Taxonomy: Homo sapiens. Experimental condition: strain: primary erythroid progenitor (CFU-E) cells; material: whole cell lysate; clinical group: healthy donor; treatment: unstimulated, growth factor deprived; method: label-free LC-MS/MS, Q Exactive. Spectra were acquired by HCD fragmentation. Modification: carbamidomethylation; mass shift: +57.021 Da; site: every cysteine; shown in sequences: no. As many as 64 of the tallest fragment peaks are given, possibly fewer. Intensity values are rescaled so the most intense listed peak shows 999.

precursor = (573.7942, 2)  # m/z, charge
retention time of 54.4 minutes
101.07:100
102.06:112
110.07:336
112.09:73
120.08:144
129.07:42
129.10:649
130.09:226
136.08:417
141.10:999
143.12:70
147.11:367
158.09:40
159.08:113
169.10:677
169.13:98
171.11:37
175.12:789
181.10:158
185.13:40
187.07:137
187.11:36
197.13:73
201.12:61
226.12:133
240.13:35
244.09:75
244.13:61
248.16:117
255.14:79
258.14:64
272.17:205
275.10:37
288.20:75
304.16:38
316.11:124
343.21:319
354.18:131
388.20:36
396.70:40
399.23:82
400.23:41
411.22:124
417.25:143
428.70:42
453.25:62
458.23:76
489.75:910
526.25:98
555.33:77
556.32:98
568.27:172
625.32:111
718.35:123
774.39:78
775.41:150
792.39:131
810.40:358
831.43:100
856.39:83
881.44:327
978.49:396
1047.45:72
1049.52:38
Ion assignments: y1 147.11, y2 248.16, y3 411.22, y4 526.25, y5 625.32, y7 810.40, y8 881.44, y9 978.49, y9(2+) 489.75, y10 1049.52, b2 169.10, y1-H2O 129.10, y1-NH3 130.09, y5-H2O(2+) 304.16, y7-H2O 792.39, y7-H2O(2+) 396.70, b8-H2O 718.35, a2 141.10, int(AG) 129.07, int(PAG) 226.12, int(APA) 240.13, int(PAGQ) 354.18, int(PAGQV) 453.25, int(PAGQVD) 568.27, Q immonium 101.07, Y immonium 136.08
Leading candidate: PAPAGQVDYTK
How sure: 0.99
Other possibilities: none close
Chemical formula: C51H79N13O17
Calculated mass: 1145.5717 Da
Precursor error: +1.9 ppm
Bond coverage: 9 of 10
Measured neutral mass: 1145.574 Da